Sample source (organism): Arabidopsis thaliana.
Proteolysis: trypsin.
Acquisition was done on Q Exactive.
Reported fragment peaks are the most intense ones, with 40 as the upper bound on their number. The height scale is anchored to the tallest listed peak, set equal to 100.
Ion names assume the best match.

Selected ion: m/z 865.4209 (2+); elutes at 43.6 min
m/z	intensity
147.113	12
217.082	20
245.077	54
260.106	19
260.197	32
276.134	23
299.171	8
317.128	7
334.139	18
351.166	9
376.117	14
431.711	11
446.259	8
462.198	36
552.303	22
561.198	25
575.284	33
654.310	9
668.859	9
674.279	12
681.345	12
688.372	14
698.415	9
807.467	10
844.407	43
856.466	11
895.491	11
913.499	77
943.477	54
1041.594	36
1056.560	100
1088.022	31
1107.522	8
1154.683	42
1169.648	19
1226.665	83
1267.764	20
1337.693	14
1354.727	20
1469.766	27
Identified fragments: y1+ +K 147.113; y2+ +L 260.197; y4+ +YE 552.303; y5+ +E 681.345; y6+ +Y 844.407; y7+ +V 943.477; y8+ +I 1056.560; y9+ +I 1169.648; y10+ +G 1226.665; y11+ +Q 1354.727; b2+ +DE 245.077; b3+ +M 376.117; b5+ +QG 561.198; b6+ +I 674.279; y11-NH3+ 1337.693; y11-H2O++ 668.859; a2+ 217.082; int(MQ) 260.106; int(QGI) 299.171; int(MQG) 317.128
Top hit: DEMQGIIVYEYELK [very high, 99%]
Theoretical neutral mass: 1728.8280 Da; Precursor error: -0.5 ppm; Intensity explained: 56%; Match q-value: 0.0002; Measured neutral mass: 1728.827 Da; Residues the ladder does not order: D1-E2, Y11-E12